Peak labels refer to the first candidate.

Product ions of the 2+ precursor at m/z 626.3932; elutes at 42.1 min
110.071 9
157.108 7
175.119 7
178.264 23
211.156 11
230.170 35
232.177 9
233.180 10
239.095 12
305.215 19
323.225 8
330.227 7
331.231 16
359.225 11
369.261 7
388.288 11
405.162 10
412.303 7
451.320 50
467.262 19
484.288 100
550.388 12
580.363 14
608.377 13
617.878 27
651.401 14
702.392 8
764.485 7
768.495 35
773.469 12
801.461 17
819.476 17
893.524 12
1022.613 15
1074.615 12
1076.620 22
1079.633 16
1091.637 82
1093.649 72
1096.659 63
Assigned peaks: 451.320 y1; 550.388 y2; 768.495 y4; 369.261 b3; 484.288 b4; 702.392 b6; 801.461 b7; 467.262 b4-NH3; 773.469 a7; 617.878 p-NH3++; 305.215 intact tag
Rank 1: RVIDFAVK[TMTpro] (confidence 0.95)
Modifications: a TMTpro tag on K8
Chemical formula: C52[13C]7H99N13[15N]2O14
Monoisotopic mass: 1250.7671 Da
Error: +3.8 ppm
Bonds covered: 4 of 7
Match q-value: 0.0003
Neutral mass: 1250.772 Da
Order not fixed by the main ion series: R1-I3, F5-A6

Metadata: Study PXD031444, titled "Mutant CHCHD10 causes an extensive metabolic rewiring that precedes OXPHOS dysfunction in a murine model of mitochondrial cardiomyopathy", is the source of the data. The sample is from Mus musculus. Sample details: material: heart. The enzyme used for digestion was trypsin. MS/MS on Orbitrap Fusion Lumos, fragmentation by HCD.